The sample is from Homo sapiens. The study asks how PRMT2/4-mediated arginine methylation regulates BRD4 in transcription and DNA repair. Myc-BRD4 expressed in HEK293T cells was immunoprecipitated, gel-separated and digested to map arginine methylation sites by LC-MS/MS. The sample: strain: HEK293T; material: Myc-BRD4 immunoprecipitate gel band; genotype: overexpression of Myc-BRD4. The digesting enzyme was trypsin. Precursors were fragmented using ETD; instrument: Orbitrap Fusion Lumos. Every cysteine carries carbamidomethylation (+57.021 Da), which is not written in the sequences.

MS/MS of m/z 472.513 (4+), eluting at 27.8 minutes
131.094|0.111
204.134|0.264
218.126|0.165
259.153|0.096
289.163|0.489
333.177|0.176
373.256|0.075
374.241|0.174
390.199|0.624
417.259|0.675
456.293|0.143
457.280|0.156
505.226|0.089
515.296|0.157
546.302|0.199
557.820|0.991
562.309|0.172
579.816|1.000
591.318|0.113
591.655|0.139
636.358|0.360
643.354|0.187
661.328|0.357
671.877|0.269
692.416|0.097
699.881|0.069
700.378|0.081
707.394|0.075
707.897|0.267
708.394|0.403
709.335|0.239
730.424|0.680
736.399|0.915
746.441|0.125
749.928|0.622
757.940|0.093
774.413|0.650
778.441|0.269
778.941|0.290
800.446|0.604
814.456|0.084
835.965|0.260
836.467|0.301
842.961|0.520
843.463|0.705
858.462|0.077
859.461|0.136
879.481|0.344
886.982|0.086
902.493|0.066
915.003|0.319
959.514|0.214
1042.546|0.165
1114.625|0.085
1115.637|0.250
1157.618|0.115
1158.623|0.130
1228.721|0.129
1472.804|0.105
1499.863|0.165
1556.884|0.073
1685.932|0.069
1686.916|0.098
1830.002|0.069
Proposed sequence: VSEGDRLRVELAEKASK
Confidence: 0.99
Other candidates: none
Modifications: none; Chemical formula: C79H139N25O28; Theoretical neutral mass: 1886.0221 Da; Intensity explained: 80%; Organism: Homo sapiens; Order taken from the database: R8-V9
Fragment ions: 131.094 is z1; 204.134 is c2; 218.126 is z2; 289.163 is z3; 333.177 is c3; 390.199 is c4; 417.259 is z4; 505.226 is c5; 515.296 is c9++; 546.302 is z5; 557.820 is z10++; 562.309 is z15+++; 579.816 is c10++; 591.318 is z16+++; 591.655 is z16+++ isotope; 636.358 is c11++; 661.328 is c6; 671.877 is c12++; 692.416 is z12++; 730.424 is z7; 736.399 is c13++; 746.441 is y7; 749.928 is z13++; 774.413 is c7; 778.441 is z14++; 778.941 is z14++ isotope; 800.446 is c14++; 835.965 is c15++; 836.467 is c15++ isotope; 842.961 is z15++; 843.463 is z15++ isotope; 859.461 is z8; 879.481 is c16++; 1115.637 is z10+H; 1157.618 is c10-H; 1158.623 is c10; 1228.721 is z11+H; 1499.863 is z13+H; 1556.884 is z14+H; 1685.932 is z15+H